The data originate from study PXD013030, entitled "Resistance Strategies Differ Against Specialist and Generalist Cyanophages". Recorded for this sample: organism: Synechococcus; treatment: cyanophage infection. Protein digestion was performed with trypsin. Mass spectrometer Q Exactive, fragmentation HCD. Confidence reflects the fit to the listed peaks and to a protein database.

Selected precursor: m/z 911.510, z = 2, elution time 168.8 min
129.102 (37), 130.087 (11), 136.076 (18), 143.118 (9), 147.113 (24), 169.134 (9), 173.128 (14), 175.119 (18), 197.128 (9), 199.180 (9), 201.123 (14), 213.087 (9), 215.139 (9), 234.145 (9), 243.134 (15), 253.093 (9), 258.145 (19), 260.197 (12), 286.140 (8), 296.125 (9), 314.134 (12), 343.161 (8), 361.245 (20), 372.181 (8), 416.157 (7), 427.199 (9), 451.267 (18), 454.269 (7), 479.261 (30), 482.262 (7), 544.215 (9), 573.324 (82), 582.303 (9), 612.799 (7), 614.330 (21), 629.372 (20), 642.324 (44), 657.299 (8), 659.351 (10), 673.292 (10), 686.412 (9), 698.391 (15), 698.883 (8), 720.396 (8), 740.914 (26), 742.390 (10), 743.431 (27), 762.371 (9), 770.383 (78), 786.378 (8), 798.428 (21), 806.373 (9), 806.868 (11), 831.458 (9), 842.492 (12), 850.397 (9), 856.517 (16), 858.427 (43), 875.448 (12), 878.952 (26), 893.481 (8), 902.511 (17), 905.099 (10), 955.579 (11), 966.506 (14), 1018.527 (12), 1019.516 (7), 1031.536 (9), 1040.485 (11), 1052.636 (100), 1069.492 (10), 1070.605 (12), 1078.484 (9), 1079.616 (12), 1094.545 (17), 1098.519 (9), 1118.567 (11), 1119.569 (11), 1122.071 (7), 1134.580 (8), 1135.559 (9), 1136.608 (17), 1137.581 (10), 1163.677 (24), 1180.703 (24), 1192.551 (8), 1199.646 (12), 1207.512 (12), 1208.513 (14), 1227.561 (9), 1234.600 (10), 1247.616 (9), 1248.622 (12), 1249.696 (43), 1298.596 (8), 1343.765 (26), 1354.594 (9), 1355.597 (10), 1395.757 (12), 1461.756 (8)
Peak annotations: 147.11 = y1 +K, 260.20 = y2 +L, 361.25 = y3 +T, 573.32 = y5 +PD, 686.41 = y6 +L, 743.43 = y7 +G, 856.52 = y8 +L, 955.58 = y9 +V, 1052.64 = y10 +P, 1180.70 = y11 +Q, 1343.77 = y12 +Y, 740.91 = y13++ +H, 798.43 = y14++ +D, 479.26 = b4, 642.32 = b5 +Y, 770.38 = b6 +Q, 966.51 = b8 +PV, 1136.61 = b10 +LG, 1249.70 = b11 +L, 129.10 = y1-H2O, 130.09 = y1-NH3, 1163.68 = y11-NH3, 199.18 = a2, 451.27 = a4, 614.33 = a5, 742.39 = a6, 902.51 = precursor-H2O++, 169.13 = internal PV-CO, 197.13 = internal PV, 213.09 = internal PD, 215.14 = internal TL, 253.09 = internal DH, 296.13 = internal PDT-H2O, 314.13 = internal PDT, 416.16 = internal DHY, 544.22 = internal DHYQ, 136.08 = immonium Y
Proposed peptide: ILDHYQPVLGLPDTLK
Certainty: firm
Next best: n/a
Mods: none
Chemical formula: C85H136N20O24
Explained intensity: 55%
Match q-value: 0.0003
Neutral mass: 1821.005 Da
Stretches of unproven order: P12-D13